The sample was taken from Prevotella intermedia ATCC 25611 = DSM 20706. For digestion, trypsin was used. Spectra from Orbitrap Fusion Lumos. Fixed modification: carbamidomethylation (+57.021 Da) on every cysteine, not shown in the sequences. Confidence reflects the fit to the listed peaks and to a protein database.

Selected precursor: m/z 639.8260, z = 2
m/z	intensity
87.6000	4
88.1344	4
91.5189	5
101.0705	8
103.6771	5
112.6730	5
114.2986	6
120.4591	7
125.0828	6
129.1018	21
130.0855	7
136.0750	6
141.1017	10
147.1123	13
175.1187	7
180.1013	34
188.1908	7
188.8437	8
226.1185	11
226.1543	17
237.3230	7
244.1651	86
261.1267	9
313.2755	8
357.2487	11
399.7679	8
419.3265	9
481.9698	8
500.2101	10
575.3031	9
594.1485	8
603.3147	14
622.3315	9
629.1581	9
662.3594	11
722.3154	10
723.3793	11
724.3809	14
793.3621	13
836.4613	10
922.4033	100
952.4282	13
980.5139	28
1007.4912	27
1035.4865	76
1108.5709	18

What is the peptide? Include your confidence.
SREWYAELPK [99%]

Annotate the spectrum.
ion	m/z
y1	147.1123
y2	244.1651
y3	357.2487
b6	793.3621
b7	922.4033
b8	1035.4865
y1-H2O	129.1018
y1-NH3	130.0855
y2-H2O	226.1543
a8	1007.4912
immonium Y	136.0750
Likely co-fragmented peptide: APQGSLTGVSGFR [z=2] - y1 175.1187, y6 622.3315, y7 723.3793, y8 836.4613, y10 980.5139, y11 1108.5709